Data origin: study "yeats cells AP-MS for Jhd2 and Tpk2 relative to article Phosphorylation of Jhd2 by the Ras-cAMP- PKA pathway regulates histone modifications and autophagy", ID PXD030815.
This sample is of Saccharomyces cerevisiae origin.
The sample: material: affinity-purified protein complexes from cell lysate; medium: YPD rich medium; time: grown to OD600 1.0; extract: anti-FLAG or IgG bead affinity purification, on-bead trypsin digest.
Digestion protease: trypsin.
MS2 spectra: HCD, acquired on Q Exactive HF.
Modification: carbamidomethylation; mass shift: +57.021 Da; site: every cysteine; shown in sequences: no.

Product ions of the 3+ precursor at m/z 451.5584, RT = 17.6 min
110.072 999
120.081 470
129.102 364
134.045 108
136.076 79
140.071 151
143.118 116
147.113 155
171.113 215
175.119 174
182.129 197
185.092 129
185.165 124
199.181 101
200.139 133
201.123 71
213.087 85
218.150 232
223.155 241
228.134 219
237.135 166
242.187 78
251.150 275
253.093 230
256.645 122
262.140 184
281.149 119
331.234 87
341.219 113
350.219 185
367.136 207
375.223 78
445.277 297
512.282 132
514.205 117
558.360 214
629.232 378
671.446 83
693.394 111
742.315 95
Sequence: HDGGFDLVHIKD (prob. 99%)
Calculated mass: 1351.6521 Da | Explained intensity: 53% | Bonds covered: 9 of 11 | Species: Saccharomyces cerevisiae | Residues the ladder does not order: H1-D2
Annotated peaks: 110.072 imm(H) | 120.081 imm(F) | 134.045 y1 | 223.155 int. HI-28 | 237.135 int. VH | 242.187 int. IK | 251.150 int. HI | 253.093 b2 | 256.645 y4^2 | 262.140 y2 | 350.219 int. LVH | 367.136 b4 | 375.223 y3 | 512.282 y4 | 514.205 b5 | 629.232 b6 | 742.315 b7